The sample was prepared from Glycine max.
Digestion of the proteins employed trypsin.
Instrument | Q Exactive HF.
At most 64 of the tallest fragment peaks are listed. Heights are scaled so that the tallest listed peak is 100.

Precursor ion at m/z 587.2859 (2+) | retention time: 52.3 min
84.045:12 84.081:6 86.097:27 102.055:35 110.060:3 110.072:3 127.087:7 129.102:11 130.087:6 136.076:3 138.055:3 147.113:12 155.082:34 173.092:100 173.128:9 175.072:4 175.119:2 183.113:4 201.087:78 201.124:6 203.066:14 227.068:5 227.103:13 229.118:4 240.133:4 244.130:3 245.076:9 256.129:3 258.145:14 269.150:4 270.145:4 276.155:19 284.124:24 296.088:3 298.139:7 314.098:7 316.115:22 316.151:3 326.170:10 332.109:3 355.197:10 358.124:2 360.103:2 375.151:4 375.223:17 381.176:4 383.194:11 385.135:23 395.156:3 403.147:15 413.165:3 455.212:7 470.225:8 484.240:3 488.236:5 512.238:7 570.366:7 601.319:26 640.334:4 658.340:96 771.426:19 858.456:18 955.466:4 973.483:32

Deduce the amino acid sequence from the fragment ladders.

The precursor m/z of 587.2859 at charge 2+ translates to a neutral mass of 1172.557 Da.

Stepping through the y ions from the C-terminus, beginning from water plus a proton (19.018):
y1 147.113: +128.095 = K
y2 276.155: +129.042 = E
y3 375.223: +99.068 = V
y5 601.319: +226.096 = maybe E + P; order not shown
y6 658.340: +57.021 = G
y7 771.426: +113.086 = L/I
y8 858.456: +87.030 = S
y9 973.483: +115.027 = D
How far from the last y ion to MH+? 200.08 = maybe A + E; order not shown

Series: b; read from: N-terminus; start: a proton (1.007):
b2 201.087: +200.080 = maybe A + E; order not shown
b3 316.115: +115.028 = D
b4 403.147: +87.032 = S

Putting the steps together: <gap 200.080>DSLG<gap 226.096>VEK. This is not a full sequence. I and L are not distinguished.

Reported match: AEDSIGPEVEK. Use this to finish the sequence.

200.080 = AE (calculated 200.080)
226.096 = PE (calculated 226.095)
Whole peptide: calculated 1172.556 Da, measured 1172.557.

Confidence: high, 99%
Assigned peaks: immonium E-H2O at 84.045 | immonium K-NH3 at 84.081 | immonium L/I at 86.097 | immonium E at 102.055 | int GP-CO at 127.087 | y1-H2O at 129.102 | y1-NH3 at 130.087 | y1 at 147.113 | int GP at 155.082 | a2 at 173.092 | int SI-CO at 173.128 | int DS-CO at 175.072 | int SI-H2O at 183.113 | b2 at 201.087 | int SI at 201.124 | int DS at 203.066 | int ED-H2O at 227.068 | int PE at 227.103 | int EV at 229.118 | int ED at 245.076 | y2-H2O at 258.145 | y2 at 276.155 | int GPE at 284.124 | int DSI-H2O at 298.139 | int EDS-H2O at 314.098 | b3 at 316.115 | int DSI at 316.151 | int PEV at 326.170 | int EDS at 332.109 | int SIGP at 355.197 | a4 at 375.151 | y3 at 375.223 | int GPEV at 383.194 | b4-H2O at 385.135 | b4 at 403.147 | int PEVE at 455.212 | y5 at 601.319 | y6-H2O at 640.334 | y6 at 658.340 | y7 at 771.426 | y8 at 858.456 | y9-H2O at 955.466 | y9 at 973.483